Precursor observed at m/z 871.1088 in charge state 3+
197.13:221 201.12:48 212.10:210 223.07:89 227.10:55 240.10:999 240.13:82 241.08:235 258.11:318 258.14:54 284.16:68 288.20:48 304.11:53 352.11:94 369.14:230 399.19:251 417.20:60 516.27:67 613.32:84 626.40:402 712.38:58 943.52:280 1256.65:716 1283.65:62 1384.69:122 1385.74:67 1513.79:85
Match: EQEPVSDTLVEKPTDWMPQLLR 0.70; or EQEPVSDTIVEKPTDWMPQLLR 0.20
The sequence fits with Ile and with Leu.
Fragment ions (best match): internal PV = 197.13 | internal EP = 227.10 | b2-H2O = 240.10 | b2-NH3 = 241.08 | b2 = 258.11 | internal EK = 258.14 | internal PVS = 284.16 | y2 = 288.20 | internal SDT = 304.11 | b3-H2O = 369.14 | internal PVSD = 399.19 | internal PVSDTL = 613.32 | y5 = 626.40 | y7 = 943.52 | y10 = 1256.65 | y12 = 1513.79

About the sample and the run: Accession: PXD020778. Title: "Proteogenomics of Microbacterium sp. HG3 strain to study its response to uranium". Taxon: Microbacterium sp. The sample: strain: HG3. Enzyme used for proteolysis: trypsin. MS used: Q Exactive HF.